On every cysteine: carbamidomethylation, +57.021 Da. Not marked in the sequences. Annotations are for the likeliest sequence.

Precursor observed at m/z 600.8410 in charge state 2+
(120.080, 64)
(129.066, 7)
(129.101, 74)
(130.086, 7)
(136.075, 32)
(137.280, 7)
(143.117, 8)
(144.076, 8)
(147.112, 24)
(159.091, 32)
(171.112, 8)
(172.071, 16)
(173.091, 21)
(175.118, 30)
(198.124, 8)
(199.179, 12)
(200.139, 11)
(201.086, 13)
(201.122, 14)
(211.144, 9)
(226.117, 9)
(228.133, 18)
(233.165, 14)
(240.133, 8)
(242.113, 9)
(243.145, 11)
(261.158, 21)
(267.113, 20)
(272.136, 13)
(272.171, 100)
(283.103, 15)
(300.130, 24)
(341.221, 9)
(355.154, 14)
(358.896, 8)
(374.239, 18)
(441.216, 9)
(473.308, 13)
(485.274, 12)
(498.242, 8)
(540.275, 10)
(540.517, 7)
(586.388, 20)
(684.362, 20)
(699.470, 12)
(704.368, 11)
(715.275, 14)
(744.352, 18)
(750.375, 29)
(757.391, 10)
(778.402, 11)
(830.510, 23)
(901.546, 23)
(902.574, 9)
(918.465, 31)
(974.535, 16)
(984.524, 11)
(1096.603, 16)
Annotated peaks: 129.101 (y1-H2O), 300.130 (b3), 147.112 (y1), 830.510 (y7), 901.546 (y8), 261.158 (y2), 586.388 (y5), 374.239 (y3), 172.071 (b2), 283.103 (b3-NH3), 272.136 (a3), 473.308 (y4), 699.470 (y6), 243.145 (y2-H2O), 144.076 (a2), 130.086 (y1-NH3)
Proposed peptides:
- NGQAMILVINK, probability 0.99
Modifications: none | Formula: C52H93N15O15S | Theoretical neutral mass: 1199.6696 Da | Precursor mass error: -1.8 ppm | Backbone bonds with an ion: 9 of 10 | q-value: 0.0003 | Protein: Elongation factor-like 1 (CELE_K10C3.5, O17944) | Species: Caenorhabditis elegans | Measured neutral mass: 1199.667 Da

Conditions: Sample from Caenorhabditis elegans. Sample details: material: embryos; treatment: heat stress (26 °C); extract: GFP-Trap immunoprecipitation. Digestion: trypsin. Spectra from Orbitrap Exploris 480, fragmentation method HCD.